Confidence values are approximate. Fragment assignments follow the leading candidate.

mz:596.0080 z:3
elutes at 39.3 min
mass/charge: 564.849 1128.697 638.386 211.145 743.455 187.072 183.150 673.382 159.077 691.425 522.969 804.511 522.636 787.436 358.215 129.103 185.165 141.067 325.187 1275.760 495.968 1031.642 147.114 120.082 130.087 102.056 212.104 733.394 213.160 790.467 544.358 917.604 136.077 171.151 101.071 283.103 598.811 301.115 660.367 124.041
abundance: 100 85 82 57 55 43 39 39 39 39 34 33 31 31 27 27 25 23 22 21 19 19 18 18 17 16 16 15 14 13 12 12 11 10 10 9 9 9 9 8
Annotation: 147.11 [y1], 544.36 [y4], 691.43 [y5], 804.51 [y6], 917.60 [y7], 1031.64 [y8], 1128.70 [y9], 564.85 [y9^2], 1275.76 [y10], 638.39 [y10^2], 743.46 [y12^2], 187.07 [b2], 301.12 [b3], 129.10 [y1-H2O], 130.09 [y1-NH3], 283.10 [b3-H2O], 159.08 [a2], 183.15 [internal PI-CO], 211.15 [internal PI], 212.10 [internal NP], 325.19 [internal NPI], 358.22 [internal PIF], 101.07 [imm(Q)], 102.06 [imm(E)], 120.08 [imm(F)]
Proposed sequence: GENPIFPNIIFRLQK
Match confidence: 0.99
Chemical formula: C84H132N22O21; Mass error: +4.7 ppm; Share of listed intensity explained: 74%; Bonds covered: 10 of 14; Source protein: Anaerobic ribonucleoside-triphosphate reductase (nrdD, A0A6N7ISY5); Protein positions: 295-309; Observed mass: 1785.002 Da; Stretches of unproven order: G1-E2, P4-I5, R12-Q14

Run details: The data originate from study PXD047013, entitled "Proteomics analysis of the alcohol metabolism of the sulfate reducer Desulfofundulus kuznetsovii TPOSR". Sample from Desulfofundulus sp. TPOSR. Recorded for this sample: strain: TPOSR (DSM 110707); genome: GCF_011393055.1; material: cells; treatment: lactate (20 mM) as electron donor; time: mid-exponential phase. Proteins were proteolysed with trypsin. Which instrument and fragmentation? Orbitrap Exploris 480 and HCD.